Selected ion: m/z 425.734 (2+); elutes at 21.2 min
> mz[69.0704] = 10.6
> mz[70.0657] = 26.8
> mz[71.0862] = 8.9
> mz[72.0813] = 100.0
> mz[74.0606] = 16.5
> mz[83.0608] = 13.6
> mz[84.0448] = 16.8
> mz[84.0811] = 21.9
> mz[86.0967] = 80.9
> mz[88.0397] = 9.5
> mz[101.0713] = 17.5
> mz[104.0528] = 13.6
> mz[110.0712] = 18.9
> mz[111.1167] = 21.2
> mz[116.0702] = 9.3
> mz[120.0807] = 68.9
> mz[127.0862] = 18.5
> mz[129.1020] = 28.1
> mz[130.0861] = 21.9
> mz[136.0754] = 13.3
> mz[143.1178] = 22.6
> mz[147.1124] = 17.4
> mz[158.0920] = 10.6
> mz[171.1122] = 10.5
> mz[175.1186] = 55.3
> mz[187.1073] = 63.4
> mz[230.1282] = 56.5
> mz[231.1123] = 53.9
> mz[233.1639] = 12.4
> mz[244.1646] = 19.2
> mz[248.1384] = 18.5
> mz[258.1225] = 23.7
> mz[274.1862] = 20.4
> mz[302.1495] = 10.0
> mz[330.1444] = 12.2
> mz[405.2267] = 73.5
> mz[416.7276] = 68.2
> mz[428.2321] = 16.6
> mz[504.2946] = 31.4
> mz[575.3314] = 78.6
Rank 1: QFAVMVR 99%
PTMs: none | Chemical formula: C38H63N11O9S | Theoretical neutral mass: 849.4531 Da | Intensity explained: 55% | Bond coverage: 5 of 6 | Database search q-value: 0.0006 | Protein's organism: Caulobacter vibrioides
Matched peaks:
175.1186: y1+
274.1862: y2+
405.2267: y3+
504.2946: y4+
575.3314: y5+
158.0920: y1-NH3+
258.1225: b2-H2O+
330.1444: b3-NH3+
428.2321: b4-H2O+
101.0713: a1+
248.1384: a2+
416.7276: precursor-H2O++
143.1178: internal AV-CO
171.1122: internal AV
302.1495: internal AVM
72.0813: immonium V
84.0448: immonium Q-NH3
104.0528: immonium M
120.0807: immonium F

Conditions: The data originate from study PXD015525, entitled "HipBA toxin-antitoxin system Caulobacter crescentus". Organism: Caulobacter vibrioides NA1000. Sample details: strain: NA1000; material: cells; genotype: wild type; time: exponential phase; medium: PYE; extract: SCX fraction, IMAC phosphopeptide enrichment. Digested with trypsin. Spectra were recorded on Q Exactive using HCD fragmentation.